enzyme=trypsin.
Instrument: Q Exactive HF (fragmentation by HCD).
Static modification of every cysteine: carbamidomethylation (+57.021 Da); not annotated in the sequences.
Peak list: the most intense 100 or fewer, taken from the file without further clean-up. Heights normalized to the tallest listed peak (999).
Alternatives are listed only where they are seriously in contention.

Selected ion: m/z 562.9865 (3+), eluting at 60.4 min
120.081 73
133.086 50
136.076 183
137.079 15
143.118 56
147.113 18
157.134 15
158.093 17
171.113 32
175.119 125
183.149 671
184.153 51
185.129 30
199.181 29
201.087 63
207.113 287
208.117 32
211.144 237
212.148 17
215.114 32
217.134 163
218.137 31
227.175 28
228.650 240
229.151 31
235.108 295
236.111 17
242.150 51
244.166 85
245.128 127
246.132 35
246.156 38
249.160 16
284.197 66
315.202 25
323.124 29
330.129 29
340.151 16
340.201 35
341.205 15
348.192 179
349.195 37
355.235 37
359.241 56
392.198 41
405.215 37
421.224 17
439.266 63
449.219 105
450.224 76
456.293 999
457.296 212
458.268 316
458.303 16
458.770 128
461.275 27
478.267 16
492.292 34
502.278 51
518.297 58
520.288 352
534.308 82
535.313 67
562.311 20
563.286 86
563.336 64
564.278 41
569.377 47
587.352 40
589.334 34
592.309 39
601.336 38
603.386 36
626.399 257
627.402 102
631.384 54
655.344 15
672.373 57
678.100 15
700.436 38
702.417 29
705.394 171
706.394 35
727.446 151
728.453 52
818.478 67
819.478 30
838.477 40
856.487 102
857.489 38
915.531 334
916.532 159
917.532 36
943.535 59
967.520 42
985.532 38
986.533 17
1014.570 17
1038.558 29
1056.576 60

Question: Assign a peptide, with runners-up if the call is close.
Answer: AYLLGLAEETGIPLAR (0.99)

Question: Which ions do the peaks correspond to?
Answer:
  456.293 y4
  183.149 internal IP-CO
  235.108 b2
  207.113 a2
  626.399 y6
  228.650 y4^2
  211.144 internal IP
  457.296 y4 iso1
  136.076 Y immonium
  348.192 b3
  727.446 y7
  175.119 y1
  627.402 y6 iso1
  856.487 y8
  284.197 internal LLG
  439.266 y4-NH3
  201.087 internal AE
  1056.576 y10
  518.297 b5
  359.241 y3
  143.118 internal LG-CO
  631.384 b6
  728.453 y7 iso1
  184.153 internal IP-CO iso1
  242.150 internal GLA
  569.377 y5
  967.520 y9-H2O
  838.477 y8-H2O
  985.532 y9
  246.156 y2
  857.489 y8 iso1
  355.235 internal LGLA
  349.195 b3 iso1
  603.386 a6
  208.117 a2 iso1
  171.113 internal LG
  229.151 y4^2 iso1
  185.129 internal LA
  702.417 b7
  1038.558 y10-H2O
  330.129 internal AEE
  199.181 internal LL-CO
  227.175 internal LL
  461.275 b4
  236.111 b2 iso1
  158.093 y1-NH3
  212.148 internal IP iso1
  986.533 y9 iso1
  458.303 y4 iso2
  157.134 internal LA-CO
  137.079 Y immonium iso1

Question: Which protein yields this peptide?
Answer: Serine esterase (sll1284, P73192), residues 89 to 104.

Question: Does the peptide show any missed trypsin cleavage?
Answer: It has none.